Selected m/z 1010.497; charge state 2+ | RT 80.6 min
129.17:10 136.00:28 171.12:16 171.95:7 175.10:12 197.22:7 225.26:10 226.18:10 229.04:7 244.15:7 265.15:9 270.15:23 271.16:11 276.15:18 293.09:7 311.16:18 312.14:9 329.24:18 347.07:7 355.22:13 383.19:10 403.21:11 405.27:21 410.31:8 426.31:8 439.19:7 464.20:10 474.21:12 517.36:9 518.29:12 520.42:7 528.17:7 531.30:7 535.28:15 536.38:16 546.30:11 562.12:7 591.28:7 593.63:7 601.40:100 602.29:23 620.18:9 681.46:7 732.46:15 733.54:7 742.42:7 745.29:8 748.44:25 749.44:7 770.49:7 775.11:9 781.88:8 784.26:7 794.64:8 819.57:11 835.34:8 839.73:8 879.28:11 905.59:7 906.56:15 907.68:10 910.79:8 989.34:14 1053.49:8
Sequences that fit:
- VAVYSAGATFM[+15.9949]SAFPVETR (confidence 0.99)
Mods: oxidation on M11 | Molecular formula: C91H138N22O28S | Calculated mass: 2018.9772 Da | Order not fixed by the main ion series: V1-A2, G7-F10, P15-V16
Labelled peaks:
136.00 → immonium Y
171.12 → b2
175.10 → y1
270.15 → b3
276.15 → y2
405.27 → y3
520.42 → b5
591.28 → b6
601.40 → y5
602.29 → y5 M+1
748.44 → y6
749.44 → y6 M+1
794.64 → y15 2+
819.57 → y7
906.56 → y8
907.68 → y8 M+1
1053.49 → y9

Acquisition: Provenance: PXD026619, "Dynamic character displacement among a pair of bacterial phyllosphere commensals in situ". Species in the dataset: Rhizobium sp. Leaf68 and Sphingomonas sp. Leaf257. Proteolytic enzyme: trypsin. Data were collected with HCD fragmentation on Orbitrap Fusion. The fragment scans are low resolution (about ±0.5 m/z).